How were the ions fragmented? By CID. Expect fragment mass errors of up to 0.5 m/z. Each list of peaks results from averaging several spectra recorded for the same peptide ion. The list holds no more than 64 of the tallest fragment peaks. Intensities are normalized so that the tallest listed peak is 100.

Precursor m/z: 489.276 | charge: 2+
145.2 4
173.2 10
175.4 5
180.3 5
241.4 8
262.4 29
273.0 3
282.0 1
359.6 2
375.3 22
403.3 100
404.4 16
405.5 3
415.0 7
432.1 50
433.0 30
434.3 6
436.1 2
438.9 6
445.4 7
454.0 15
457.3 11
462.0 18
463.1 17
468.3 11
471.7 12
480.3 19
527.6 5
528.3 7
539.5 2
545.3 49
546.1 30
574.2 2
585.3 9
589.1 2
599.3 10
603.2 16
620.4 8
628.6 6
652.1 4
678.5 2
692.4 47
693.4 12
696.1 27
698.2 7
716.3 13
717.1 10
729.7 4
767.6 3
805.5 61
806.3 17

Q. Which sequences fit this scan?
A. TALM(ox)LGISR, probability 0.99

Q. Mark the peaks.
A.
| m/z | ion |
|---|---|
| 145.2 | a2+ |
| 173.2 | b2+ |
| 375.3 | y3+ |
| 403.3 | y7++ |
| 432.1 | y4+ |
| 438.9 | y8++ |
| 480.3 | precursor-H2O++ |
| 545.3 | y5+ |
| 585.3 | b6-H2O+ |
| 603.2 | b6+ |
| 692.4 | y6+ |
| 693.4 | y6+ M+1 |
| 716.3 | b7+ |
| 805.5 | y7+ |

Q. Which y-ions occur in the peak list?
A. y3, y4, y5, y6, y7 and y8.

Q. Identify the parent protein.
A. Regulatory protein AtoC (atoC, Q06065), residues 436 to 444.

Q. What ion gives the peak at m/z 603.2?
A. You are looking at b6+ at m/z 603.2, which corresponds to the first 6 residues (TALMLG), charge 1+.

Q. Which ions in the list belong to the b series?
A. b2, b6 and b7.